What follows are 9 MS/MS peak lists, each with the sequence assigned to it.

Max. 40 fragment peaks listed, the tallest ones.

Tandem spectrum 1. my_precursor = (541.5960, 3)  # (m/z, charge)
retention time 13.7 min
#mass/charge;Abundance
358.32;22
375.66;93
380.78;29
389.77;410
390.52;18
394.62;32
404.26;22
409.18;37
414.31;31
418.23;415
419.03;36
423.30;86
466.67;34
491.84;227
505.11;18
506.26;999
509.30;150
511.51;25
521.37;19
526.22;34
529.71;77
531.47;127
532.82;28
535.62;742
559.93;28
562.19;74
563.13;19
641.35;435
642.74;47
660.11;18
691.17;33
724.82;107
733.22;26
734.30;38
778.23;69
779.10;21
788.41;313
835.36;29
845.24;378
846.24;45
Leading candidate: [TMT6plex]-GAPADHGPEGSGGER
Conf.: 0.99
Residues the ladder does not order: G1-A2, P3-A4, S11-E14
Marked peaks: 358.32 -> b(2), 389.77 -> b(6)++, 394.62 -> y(8)++, 418.23 -> y(4) or b(7)++, 423.30 -> y(9)++, 466.67 -> b(8)++, 491.84 -> y(10)++, 505.11 -> y(5), 526.22 -> b(4), 531.47 -> b(9)++, 535.62 -> parent-H2O+++, 559.93 -> b(10)++, 562.19 -> y(6), 563.13 -> y(6) isotope, 641.35 -> b(5), 691.17 -> y(7), 724.82 -> b(14)++, 778.23 -> b(6), 779.10 -> b(6) isotope, 788.41 -> y(8), 835.36 -> b(7), 845.24 -> y(9), 846.24 -> y(9) isotope

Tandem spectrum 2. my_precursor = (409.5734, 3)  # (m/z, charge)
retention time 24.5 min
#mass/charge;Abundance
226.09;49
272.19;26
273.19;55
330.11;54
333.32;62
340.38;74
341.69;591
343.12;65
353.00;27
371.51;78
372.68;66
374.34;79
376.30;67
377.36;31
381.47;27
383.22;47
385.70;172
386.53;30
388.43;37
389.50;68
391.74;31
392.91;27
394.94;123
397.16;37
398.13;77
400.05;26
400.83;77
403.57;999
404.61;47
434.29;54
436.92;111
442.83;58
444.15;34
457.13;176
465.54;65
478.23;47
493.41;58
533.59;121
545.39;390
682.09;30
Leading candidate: [TMT6plex]-TITPQNAPR
Conf.: 0.99
Residues the ladder does not order: T1-I2, P4-Q5, P8-R9
Marked peaks: 272.19 -> y(2), 341.69 -> y(6)++, 343.12 -> y(3), 385.70 -> b(5)++, 403.57 -> parent-H2O+++, 444.15 -> b(2), 457.13 -> y(4), 545.39 -> b(3)

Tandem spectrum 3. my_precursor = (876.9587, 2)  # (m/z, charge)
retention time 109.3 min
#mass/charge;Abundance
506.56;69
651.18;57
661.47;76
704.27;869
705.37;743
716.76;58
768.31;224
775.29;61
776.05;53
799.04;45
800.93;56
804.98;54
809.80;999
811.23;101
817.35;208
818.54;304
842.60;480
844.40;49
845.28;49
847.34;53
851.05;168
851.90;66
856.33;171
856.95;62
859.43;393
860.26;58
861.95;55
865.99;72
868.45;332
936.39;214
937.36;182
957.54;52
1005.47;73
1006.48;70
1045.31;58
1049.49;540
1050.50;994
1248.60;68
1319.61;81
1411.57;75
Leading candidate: [TMT6plex]-IYSDEVLPTADTTV
Conf.: 0.90
Residues the ladder does not order: I1-V6, P8-V14
Marked peaks: 704.27 -> y(7), 817.35 -> y(8), 936.39 -> b(6), 1049.49 -> b(7)

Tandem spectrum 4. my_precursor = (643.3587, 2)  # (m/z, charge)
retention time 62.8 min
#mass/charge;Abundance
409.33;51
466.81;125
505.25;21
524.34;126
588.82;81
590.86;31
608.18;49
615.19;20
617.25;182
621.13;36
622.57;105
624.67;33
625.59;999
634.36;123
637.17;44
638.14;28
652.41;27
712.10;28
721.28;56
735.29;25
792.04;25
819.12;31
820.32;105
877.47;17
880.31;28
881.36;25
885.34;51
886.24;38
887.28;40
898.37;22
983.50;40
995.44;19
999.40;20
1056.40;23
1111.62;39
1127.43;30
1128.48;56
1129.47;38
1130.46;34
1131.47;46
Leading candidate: [TMT6plex]-GTYGIVYAGR
Conf.: 0.90
Residues the ladder does not order: A8-G9
Marked peaks: 608.18 -> b(4), 634.36 -> parent-H2O++, 721.28 -> b(5), 735.29 -> y(7), 820.32 -> b(6), 898.37 -> y(8), 983.50 -> b(7), 999.40 -> y(9), 1111.62 -> b(9)

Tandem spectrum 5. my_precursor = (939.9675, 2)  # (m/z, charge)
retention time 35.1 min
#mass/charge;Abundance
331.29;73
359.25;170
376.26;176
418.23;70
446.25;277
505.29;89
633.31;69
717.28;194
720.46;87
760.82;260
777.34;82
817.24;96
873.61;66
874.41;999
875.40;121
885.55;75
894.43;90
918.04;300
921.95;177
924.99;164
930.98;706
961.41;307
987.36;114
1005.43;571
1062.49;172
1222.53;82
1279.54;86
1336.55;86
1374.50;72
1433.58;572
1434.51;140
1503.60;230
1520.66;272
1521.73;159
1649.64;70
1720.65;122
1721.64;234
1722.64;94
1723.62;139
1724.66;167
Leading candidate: [TMT6plex]-ESPGGC[Carbamidomethyl]TSPGSQEK[TMT6plex]
Conf.: 0.99
Residues the ladder does not order: none
Marked peaks: 331.29 -> a(1), 359.25 -> b(1), 376.26 -> y(1), 418.23 -> a(2), 446.25 -> b(2), 505.29 -> y(2), 633.31 -> y(3), 717.28 -> y(12)++, 720.46 -> y(4), 760.82 -> y(13)++, 777.34 -> y(5), 817.24 -> b(6), 874.41 -> y(6), 875.40 -> y(6) isotope, 930.98 -> parent-H2O++, 961.41 -> y(7), 987.36 -> b(8)-H2O, 1005.43 -> b(8), 1062.49 -> y(8), 1222.53 -> y(9), 1279.54 -> y(10), 1336.55 -> y(11), 1374.50 -> b(12), 1433.58 -> y(12), 1434.51 -> y(12) isotope, 1503.60 -> b(13), 1520.66 -> y(13), 1521.73 -> y(13) isotope

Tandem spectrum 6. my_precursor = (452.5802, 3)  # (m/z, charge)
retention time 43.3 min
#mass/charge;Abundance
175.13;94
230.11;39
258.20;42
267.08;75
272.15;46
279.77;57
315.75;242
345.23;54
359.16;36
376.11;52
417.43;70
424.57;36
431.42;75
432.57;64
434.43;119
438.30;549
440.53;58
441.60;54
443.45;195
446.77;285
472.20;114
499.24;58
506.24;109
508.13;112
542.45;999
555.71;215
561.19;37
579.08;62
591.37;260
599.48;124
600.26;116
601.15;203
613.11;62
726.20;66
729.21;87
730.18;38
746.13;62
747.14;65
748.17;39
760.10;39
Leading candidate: [TMT6plex]-ERDFAYVAR
Conf.: 0.99
Residues the ladder does not order: none
Marked peaks: 175.13 -> y(1), 258.20 -> b(2)++, 315.75 -> b(3)++, 345.23 -> y(3), 359.16 -> b(1), 424.57 -> b(5)++, 446.77 -> parent-H2O+++, 499.24 -> y(8)++, 506.24 -> b(6)++, 508.13 -> y(4), 555.71 -> b(7)++, 579.08 -> y(5), 591.37 -> b(8)++, 613.11 -> b(3)-NH3, 726.20 -> y(6)

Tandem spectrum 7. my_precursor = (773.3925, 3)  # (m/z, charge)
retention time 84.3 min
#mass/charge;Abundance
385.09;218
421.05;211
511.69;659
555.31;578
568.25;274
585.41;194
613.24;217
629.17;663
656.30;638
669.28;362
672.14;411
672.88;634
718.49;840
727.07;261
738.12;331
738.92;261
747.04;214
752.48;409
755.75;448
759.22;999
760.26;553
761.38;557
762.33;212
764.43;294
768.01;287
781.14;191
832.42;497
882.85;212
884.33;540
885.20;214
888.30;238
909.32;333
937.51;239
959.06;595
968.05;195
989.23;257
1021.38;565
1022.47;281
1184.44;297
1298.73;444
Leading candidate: [TMT6plex]-LQAAGGPLGDFSSEPLQMDR
Conf.: 0.90
Residues the ladder does not order: L1-A4, G5-L8, G9-D10, P15-Q17, M18-R20
Marked peaks: 421.05 -> y(3), 555.31 -> b(10)++, 585.41 -> a(4), 613.24 -> b(4), 629.17 -> b(11)++, 672.14 -> b(12)++, 759.22 -> y(6), 760.26 -> y(6) isotope, 888.30 -> y(7), 937.51 -> b(8)

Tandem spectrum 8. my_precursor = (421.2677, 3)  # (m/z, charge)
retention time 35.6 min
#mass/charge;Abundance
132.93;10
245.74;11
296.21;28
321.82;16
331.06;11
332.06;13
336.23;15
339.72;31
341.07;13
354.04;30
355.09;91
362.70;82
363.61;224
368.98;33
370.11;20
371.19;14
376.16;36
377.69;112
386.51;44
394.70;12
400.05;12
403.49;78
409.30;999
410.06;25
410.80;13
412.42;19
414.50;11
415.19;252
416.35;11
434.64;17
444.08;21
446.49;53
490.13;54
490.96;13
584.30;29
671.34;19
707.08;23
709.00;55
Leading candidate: [TMT6plex]-VAIASTNK[TMT6plex]
Conf.: 0.90
Residues the ladder does not order: V1-A4
Marked peaks: 296.21 -> y(3)++, 339.72 -> y(4)++, 376.16 -> y(1), 377.69 -> b(6)-H2O++, 415.19 -> parent-H2O+++, 490.13 -> y(2), 490.96 -> y(2) isotope, 584.30 -> b(4)

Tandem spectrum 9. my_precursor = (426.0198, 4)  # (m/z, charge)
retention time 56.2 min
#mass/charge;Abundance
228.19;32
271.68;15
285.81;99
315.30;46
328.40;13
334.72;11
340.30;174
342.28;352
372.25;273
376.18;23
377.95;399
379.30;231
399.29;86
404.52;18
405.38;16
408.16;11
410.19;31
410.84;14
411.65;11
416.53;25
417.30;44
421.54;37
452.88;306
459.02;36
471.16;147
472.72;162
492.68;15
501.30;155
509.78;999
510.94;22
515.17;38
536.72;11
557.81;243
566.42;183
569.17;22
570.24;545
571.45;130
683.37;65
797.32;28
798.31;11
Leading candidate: [TMT6plex]-LAGVINFQRPK[TMT6plex]
Conf.: 0.99
Residues the ladder does not order: L1-G3, Q8-P10
Marked peaks: 285.81 -> b(4)++, 340.30 -> y(6)+++, 342.28 -> b(5)++, 376.18 -> y(1), 377.95 -> y(7)+++, 379.30 -> y(4)++, 399.29 -> b(6)++, 421.54 -> parent-H2O++++, 452.88 -> y(5)++, 471.16 -> b(3), 472.72 -> b(7)++, 509.78 -> y(6)++, 566.42 -> y(7)++, 570.24 -> b(4), 683.37 -> b(5), 797.32 -> b(6), 798.31 -> b(6) isotope

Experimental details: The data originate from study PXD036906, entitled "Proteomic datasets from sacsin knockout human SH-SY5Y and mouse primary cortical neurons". Sample: Mus musculus. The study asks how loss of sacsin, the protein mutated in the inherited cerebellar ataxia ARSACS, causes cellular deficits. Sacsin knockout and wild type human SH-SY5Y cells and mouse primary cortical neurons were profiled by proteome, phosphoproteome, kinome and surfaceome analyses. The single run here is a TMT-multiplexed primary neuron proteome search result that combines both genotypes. The proteins were cleaved with trypsin. Peptide fragmentation: CID. Fragment m/z values are accurate only to about 0.5.